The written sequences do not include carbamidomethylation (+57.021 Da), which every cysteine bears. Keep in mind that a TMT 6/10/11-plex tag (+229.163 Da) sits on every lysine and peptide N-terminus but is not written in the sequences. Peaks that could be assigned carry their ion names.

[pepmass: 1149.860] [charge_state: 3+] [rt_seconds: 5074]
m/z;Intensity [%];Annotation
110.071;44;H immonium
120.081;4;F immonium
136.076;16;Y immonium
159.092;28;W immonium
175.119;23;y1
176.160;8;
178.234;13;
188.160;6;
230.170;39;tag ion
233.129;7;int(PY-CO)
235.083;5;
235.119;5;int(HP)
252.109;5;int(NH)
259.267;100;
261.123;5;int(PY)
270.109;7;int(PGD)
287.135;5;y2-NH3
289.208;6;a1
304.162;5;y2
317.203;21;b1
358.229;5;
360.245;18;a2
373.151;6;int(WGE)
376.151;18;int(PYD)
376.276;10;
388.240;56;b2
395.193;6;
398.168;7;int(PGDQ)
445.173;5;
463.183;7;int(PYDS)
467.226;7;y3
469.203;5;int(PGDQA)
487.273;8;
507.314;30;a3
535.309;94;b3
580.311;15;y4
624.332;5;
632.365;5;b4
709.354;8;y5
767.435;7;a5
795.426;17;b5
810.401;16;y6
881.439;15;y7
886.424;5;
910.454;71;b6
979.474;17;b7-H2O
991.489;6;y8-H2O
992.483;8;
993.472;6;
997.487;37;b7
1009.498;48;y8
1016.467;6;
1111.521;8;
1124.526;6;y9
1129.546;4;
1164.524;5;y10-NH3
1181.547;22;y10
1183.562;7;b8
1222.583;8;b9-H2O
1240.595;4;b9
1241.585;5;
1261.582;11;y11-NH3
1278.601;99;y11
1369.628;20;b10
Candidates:
- SAFPYDSWGELSAYDNHPGDQATELYER [99%]
Modified residues: only the fixed ones; Molecular formula: C151[13C]4H216N37[15N]O52; Calculated monoisotopic mass: 3446.5530 Da; Intensity explained: 81%; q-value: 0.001; Taxon: Bacillus subtilis; Peptide ends: one end was not made by the enzyme

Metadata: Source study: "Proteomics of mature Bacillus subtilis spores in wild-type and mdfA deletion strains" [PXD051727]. In terms of species, the sample is from Bacillus subtilis PY79. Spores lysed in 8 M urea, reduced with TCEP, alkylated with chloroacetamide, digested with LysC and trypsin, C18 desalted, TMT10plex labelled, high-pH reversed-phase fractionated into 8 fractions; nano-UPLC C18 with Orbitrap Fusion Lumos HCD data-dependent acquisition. Cleaved with trypsin.